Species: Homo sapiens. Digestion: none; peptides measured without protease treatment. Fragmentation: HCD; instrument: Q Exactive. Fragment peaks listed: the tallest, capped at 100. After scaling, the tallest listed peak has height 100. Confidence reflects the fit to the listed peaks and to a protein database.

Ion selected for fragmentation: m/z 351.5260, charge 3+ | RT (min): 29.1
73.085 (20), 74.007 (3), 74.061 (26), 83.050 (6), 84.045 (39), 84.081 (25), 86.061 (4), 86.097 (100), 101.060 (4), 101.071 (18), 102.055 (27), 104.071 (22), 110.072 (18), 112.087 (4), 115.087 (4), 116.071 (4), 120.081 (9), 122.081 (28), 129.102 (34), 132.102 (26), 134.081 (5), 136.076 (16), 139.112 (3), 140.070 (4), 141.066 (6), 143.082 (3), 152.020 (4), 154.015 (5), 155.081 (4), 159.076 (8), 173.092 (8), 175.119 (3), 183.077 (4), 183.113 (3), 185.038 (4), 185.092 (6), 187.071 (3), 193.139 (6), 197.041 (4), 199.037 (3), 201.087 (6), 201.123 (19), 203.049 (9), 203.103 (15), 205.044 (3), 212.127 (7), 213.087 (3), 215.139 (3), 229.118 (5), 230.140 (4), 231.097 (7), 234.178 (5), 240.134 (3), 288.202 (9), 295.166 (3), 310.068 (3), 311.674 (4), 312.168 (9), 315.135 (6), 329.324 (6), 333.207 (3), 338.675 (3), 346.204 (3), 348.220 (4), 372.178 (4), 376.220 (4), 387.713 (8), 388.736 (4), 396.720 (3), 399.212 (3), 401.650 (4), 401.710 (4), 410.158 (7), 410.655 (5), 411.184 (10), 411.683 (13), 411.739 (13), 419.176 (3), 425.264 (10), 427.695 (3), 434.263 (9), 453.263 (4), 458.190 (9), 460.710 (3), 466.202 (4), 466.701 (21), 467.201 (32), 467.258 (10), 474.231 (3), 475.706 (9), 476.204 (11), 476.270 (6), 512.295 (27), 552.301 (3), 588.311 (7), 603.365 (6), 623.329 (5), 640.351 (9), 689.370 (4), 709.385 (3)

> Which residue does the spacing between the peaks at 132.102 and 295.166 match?
Observed difference: 163.064. Matching residue: tyrosine (Y). Residue mass: 163.063.

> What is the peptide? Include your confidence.
TEAAKKEYL
Estimated probability: 0.99

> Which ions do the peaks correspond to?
[(86.097, "imm L/I"), (84.045, "imm E-H2O"), (102.055, "imm E"), (74.061, "a(1)"), (132.102, "y(1)"), (84.081, "imm K-NH3"), (136.076, "imm Y"), (203.103, "a(2)"), (411.739, "y(7) 2+"), (467.258, "y(8)-H2O 2+"), (231.097, "b(2)"), (376.220, "y(6) 2+"), (213.087, "b(2)-H2O"), (295.166, "y(2)"), (552.301, "y(4)")]

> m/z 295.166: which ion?
For m/z 295.166, the assignment is y(2): the last 2 residues (YL), charge 1+.

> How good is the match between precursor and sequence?
Against the calculated m/z of 351.5256, the error is +1.1 ppm.

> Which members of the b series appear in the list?
b2.

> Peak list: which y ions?
y1, y2, y4, y6 and y7.